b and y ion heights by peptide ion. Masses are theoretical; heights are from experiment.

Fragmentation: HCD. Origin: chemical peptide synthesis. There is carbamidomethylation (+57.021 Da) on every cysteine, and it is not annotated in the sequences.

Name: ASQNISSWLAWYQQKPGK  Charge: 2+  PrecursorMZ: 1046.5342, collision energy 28
mass: 147.113 h: 638 id: y1
mass: 204.134 h: 404 id: y2
mass: 287.135 h: 361 id: b3
mass: 301.187 h: 10000 id: y3
mass: 401.178 h: 4160 id: b4
mass: 429.282 h: 2639 id: y4
mass: 514.262 h: 4229 id: b5
mass: 557.341 h: 1240 id: y5
mass: 601.294 h: 867 id: b6
mass: 685.399 h: 2067 id: y6
mass: 688.326 h: 588 id: b7
mass: 746.391 h: 322 id: y12^2
mass: 789.907 h: 637 id: y13^2
mass: 846.449 h: 966 id: y14^2
mass: 848.462 h: 4897 id: y7
mass: 874.405 h: 1296 id: b8
mass: 903.470 h: 905 id: y15^2
mass: 967.500 h: 791 id: y16^2
mass: 987.489 h: 1304 id: b9
mass: 1011.016 h: 651 id: y17^2
mass: 1034.542 h: 5420 id: y8
mass: 1058.526 h: 1532 id: b10
mass: 1105.579 h: 6909 id: y9
mass: 1218.663 h: 4619 id: y10
mass: 1244.606 h: 889 id: b11
mass: 1404.742 h: 2854 id: y11
mass: 1407.669 h: 493 id: b12
mass: 1491.774 h: 2595 id: y12
mass: 1535.728 h: 403 id: b13
mass: 1578.806 h: 7563 id: y13
mass: 1663.786 h: 490 id: b14
mass: 1691.890 h: 718 id: y14
mass: 1791.881 h: 489 id: b15
mass: 1805.933 h: 466 id: y15

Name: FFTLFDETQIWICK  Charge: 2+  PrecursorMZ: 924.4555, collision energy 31
mass: 147.113 h: 3589 id: y1
mass: 295.144 h: 7207 id: b2
mass: 307.143 h: 7646 id: y2
mass: 396.192 h: 7661 id: b3
mass: 420.228 h: 3608 id: y3
mass: 606.307 h: 10000 id: y4
mass: 719.391 h: 1953 id: y5
mass: 847.449 h: 2429 id: y6
mass: 948.497 h: 5283 id: y7
mass: 1077.540 h: 2605 id: y8
mass: 1192.567 h: 7920 id: y9
mass: 1339.635 h: 9209 id: y10
mass: 1452.719 h: 3313 id: y11
mass: 1553.767 h: 2722 id: y12

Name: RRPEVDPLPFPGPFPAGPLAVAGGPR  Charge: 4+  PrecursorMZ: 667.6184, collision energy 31
mass: 175.119 h: 142 id: y1
mass: 272.172 h: 123 id: y2
mass: 313.210 h: 104 id: b2
mass: 329.193 h: 349 id: y3
mass: 354.201 h: 240 id: b9^3
mass: 377.204 h: 1573 id: b6^2
mass: 386.215 h: 2043 id: y4
mass: 403.224 h: 133 id: b10^3
mass: 419.251 h: 1693 id: y9^2
mass: 425.730 h: 117 id: b7^2
mass: 447.761 h: 600 id: y10^2
mass: 454.582 h: 556 id: b12^3
mass: 457.252 h: 2778 id: y5
mass: 482.272 h: 1331 id: b8^2
mass: 483.280 h: 231 id: y11^2
mass: 486.933 h: 255 id: b13^3
mass: 530.799 h: 627 id: b9^2
mass: 531.806 h: 6313 id: y12^2
mass: 535.956 h: 230 id: b14^3
mass: 539.305 h: 127 id: b4
mass: 556.320 h: 2311 id: y6
mass: 568.307 h: 233 id: b15^3
mass: 591.986 h: 111 id: b16^3
mass: 604.333 h: 9204 id: b10^2
mass: 605.341 h: 2296 id: y13^2
mass: 610.993 h: 287 id: b17^3
mass: 627.357 h: 2561 id: y7
mass: 652.859 h: 219 id: b11^2
mass: 653.867 h: 327 id: y14^2
mass: 681.370 h: 10000 id: b12^2
mass: 682.378 h: 3113 id: y15^2
mass: 729.896 h: 420 id: b13^2
mass: 730.904 h: 1158 id: y16^2
mass: 740.441 h: 654 id: y8
mass: 753.400 h: 2649 id: b6
mass: 803.430 h: 9058 id: b14^2
mass: 804.438 h: 3748 id: y17^2
mass: 837.494 h: 3394 id: y9
mass: 887.475 h: 1426 id: b16^2
mass: 894.516 h: 3147 id: y10
mass: 915.986 h: 4175 id: b17^2
mass: 963.537 h: 143 id: b8
mass: 965.553 h: 1444 id: y11
mass: 1021.055 h: 586 id: b19^2
mass: 1056.573 h: 748 id: b20^2
mass: 1062.605 h: 4448 id: y12
mass: 1207.658 h: 131 id: b10
mass: 1209.674 h: 380 id: y13
mass: 1363.748 h: 125 id: y15

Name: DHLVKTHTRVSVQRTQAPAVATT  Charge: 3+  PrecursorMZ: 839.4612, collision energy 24
mass: 120.066 h: 1206 id: y1
mass: 221.113 h: 6115 id: y2
mass: 253.093 h: 4158 id: b2
mass: 292.150 h: 742 id: y3
mass: 366.177 h: 4418 id: b3
mass: 465.246 h: 2164 id: b4
mass: 559.309 h: 1854 id: y6
mass: 911.998 h: 1303 id: y17^2
mass: 962.522 h: 2875 id: y18^2
mass: 979.538 h: 2730 id: b17^2
mass: 1026.569 h: 5461 id: y19^2
mass: 1063.583 h: 2377 id: b19^2
mass: 1076.103 h: 5658 id: y20^2
mass: 1113.117 h: 5898 id: b20^2
mass: 1132.645 h: 5243 id: y21^2
mass: 1148.635 h: 10000 id: b21^2
mass: 1199.159 h: 1143 id: b22^2

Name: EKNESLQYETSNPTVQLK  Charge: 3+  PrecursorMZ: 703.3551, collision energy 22
mass: 147.113 h: 623 id: y1
mass: 258.145 h: 111 id: b2
mass: 260.197 h: 581 id: y2
mass: 343.216 h: 2744 id: y6^2
mass: 351.177 h: 50 id: b6^2
mass: 372.188 h: 104 id: b3
mass: 388.255 h: 1118 id: y3
mass: 400.237 h: 844 id: y7^2
mass: 415.206 h: 529 id: b7^2
mass: 443.753 h: 336 id: y8^2
mass: 487.324 h: 403 id: y4
mass: 494.277 h: 718 id: y9^2
mass: 496.738 h: 610 id: b8^2
mass: 501.230 h: 372 id: b4
mass: 558.798 h: 253 id: y10^2
mass: 561.259 h: 1359 id: b9^2
mass: 588.262 h: 270 id: b5
mass: 588.372 h: 438 id: y5
mass: 611.783 h: 1443 id: b10^2
mass: 640.330 h: 997 id: y11^2
mass: 655.299 h: 688 id: b11^2
mass: 685.424 h: 10000 id: y6
mass: 701.346 h: 914 id: b6
mass: 704.359 h: 3469 id: y12^2
mass: 712.320 h: 2164 id: b12^2
mass: 760.901 h: 142 id: y13^2
mass: 799.467 h: 2435 id: y7
mass: 804.417 h: 96 id: y14^2
mass: 829.405 h: 1536 id: b7
mass: 860.905 h: 219 id: b15^2
mass: 886.499 h: 2101 id: y8
mass: 924.934 h: 198 id: b16^2
mass: 925.960 h: 210 id: y16^2
mass: 981.476 h: 231 id: b17^2
mass: 987.547 h: 2288 id: y9
mass: 992.468 h: 493 id: b8
mass: 1116.589 h: 690 id: y10
mass: 1121.511 h: 715 id: b9
mass: 1222.559 h: 231 id: b10
mass: 1279.653 h: 497 id: y11
mass: 1309.591 h: 182 id: b11
mass: 1423.634 h: 329 id: b12

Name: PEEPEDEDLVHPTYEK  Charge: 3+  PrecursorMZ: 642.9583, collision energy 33
mass: 147.113 h: 2974 id: y1
mass: 227.103 h: 10000 id: b2
mass: 276.155 h: 831 id: y2
mass: 356.145 h: 5913 id: b3
mass: 387.693 h: 1691 id: y6^2
mass: 439.219 h: 990 id: y3
mass: 540.266 h: 1371 id: y4
mass: 551.282 h: 699 id: y9^2
mass: 615.804 h: 491 id: y10^2
mass: 637.319 h: 9243 id: y5
mass: 673.317 h: 682 id: y11^2
mass: 737.838 h: 566 id: y12^2
mass: 774.378 h: 4170 id: y6
mass: 786.365 h: 5220 id: y13^2
mass: 850.886 h: 455 id: y14^2
mass: 873.446 h: 1804 id: y7
mass: 941.337 h: 1578 id: b8
mass: 986.531 h: 1048 id: y8
mass: 1054.421 h: 642 id: b9
mass: 1101.557 h: 856 id: y9
mass: 1230.600 h: 461 id: y10
mass: 1345.627 h: 1074 id: y11
mass: 1474.670 h: 365 id: y12